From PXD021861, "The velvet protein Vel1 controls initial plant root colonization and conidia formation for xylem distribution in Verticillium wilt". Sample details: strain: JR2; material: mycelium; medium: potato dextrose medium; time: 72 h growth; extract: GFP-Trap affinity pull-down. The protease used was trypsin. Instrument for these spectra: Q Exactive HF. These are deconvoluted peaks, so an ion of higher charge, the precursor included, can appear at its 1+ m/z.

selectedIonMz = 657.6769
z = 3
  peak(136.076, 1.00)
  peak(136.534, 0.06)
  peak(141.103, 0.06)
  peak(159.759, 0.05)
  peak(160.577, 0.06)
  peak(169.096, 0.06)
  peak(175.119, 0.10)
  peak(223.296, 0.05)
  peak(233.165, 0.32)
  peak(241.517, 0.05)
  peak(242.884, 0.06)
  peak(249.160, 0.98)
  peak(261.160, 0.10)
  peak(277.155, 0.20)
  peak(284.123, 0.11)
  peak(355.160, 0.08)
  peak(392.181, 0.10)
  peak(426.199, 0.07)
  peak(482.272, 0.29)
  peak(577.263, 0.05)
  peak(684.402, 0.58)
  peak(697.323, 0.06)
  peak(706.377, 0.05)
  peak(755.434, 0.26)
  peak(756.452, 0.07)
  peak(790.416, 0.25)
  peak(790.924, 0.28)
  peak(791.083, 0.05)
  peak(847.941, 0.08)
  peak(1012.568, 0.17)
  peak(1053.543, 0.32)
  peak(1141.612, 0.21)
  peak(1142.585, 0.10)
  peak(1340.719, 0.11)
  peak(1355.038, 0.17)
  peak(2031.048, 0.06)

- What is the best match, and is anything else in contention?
  YLDPAAAQEEKAPLLADR
Est. probability: 0.99
Not ruled out: none found

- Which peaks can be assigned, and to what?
  136.076 (imm Y) | 249.160 (a2) | 684.402 (y6) | 790.924 (y15²⁺ M+1) | 755.434 (y7) | 790.416 (y15²⁺) | 1141.612 (y10) | 277.155 (b2) | 1012.568 (y9) | 284.123 (int DPA) | 1340.719 (y12) | 175.119 (y1) | 392.181 (b3) | 355.160 (int DPAA) | 847.941 (y16²⁺) | 141.103 (int PA-CO) | 169.096 (int PA) | 706.377 (y13²⁺)